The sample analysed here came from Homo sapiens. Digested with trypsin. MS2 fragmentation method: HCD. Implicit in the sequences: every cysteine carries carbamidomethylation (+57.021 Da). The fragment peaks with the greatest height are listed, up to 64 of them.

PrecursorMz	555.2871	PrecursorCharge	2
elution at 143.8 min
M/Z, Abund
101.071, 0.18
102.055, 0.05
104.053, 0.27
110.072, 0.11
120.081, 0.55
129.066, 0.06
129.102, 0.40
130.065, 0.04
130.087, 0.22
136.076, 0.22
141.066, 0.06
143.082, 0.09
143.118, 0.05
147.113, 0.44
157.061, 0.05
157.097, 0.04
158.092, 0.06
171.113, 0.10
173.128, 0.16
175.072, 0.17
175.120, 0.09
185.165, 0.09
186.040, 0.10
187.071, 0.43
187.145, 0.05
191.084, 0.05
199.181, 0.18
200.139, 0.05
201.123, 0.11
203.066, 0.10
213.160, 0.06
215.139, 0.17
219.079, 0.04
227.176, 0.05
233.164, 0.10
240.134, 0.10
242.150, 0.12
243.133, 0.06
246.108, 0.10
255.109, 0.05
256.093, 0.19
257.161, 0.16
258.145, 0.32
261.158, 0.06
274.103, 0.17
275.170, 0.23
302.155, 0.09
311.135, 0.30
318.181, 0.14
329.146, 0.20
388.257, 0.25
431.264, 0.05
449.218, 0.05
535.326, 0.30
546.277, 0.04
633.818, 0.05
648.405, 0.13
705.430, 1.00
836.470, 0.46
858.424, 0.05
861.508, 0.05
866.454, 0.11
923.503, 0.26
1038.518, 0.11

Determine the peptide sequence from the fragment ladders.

The neutral mass of the precursor (m/z 555.2871, 2+) is 1108.560 Da.

y series read C-terminus first; origin at water plus a proton (19.018):
y1 147.113: +128.095 = K
y2 275.170: +128.057 = Q
y3 388.257: +113.087 = L/I
y4 535.326: +147.069 = F
y5 648.405: +113.079 = L/I
y6 705.430: +57.025 = G
y7 836.470: +131.040 = M
y8 923.503: +87.033 = S
y9 1038.518: +115.015 = maybe D
What is left from the last y ion to MH+: 71.05 = A

b series, read from the N-terminus, starting from a proton (1.007):
b(n) 187.071: +186.064 = a gap, perhaps W, or A + D, or E + G
b(n) 274.103: +87.032 = S

Sequence with mass gaps: A[115.015 Da]SMGLFLQK. L = Leu or Ile.

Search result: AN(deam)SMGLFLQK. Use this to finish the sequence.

115.015: N(deam), 115.027 by calculation
Peptide mass: 1108.559 Da (calculated).

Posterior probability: 99%
Labelled peaks: 101.071 -> imm(Q) | 104.053 -> imm(M) | 120.081 -> imm(F) | 129.102 -> y1-18 | 130.087 -> y1-17 | 143.118 -> int. GL-28 | 147.113 -> y1 | 171.113 -> int. GL | 175.072 -> int. N(deam)S-28 | 187.071 -> b2 | 191.084 -> int. SM-28 | 203.066 -> int. N(deam)S | 219.079 -> int. SM | 233.164 -> int. LF-28 | 242.150 -> int. LQ | 246.108 -> a3 | 256.093 -> b3-18 | 257.161 -> y2-18 | 258.145 -> y2-17 | 261.158 -> int. LF | 274.103 -> b3 | 275.170 -> y2 | 302.155 -> int. MGL | 318.181 -> int. GLF | 388.257 -> y3 | 431.264 -> int. GLFL | 535.326 -> y4 | 546.277 -> parent-18^2+ | 648.405 -> y5 | 705.430 -> y6 | 836.470 -> y7 | 923.503 -> y8 | 1038.518 -> y9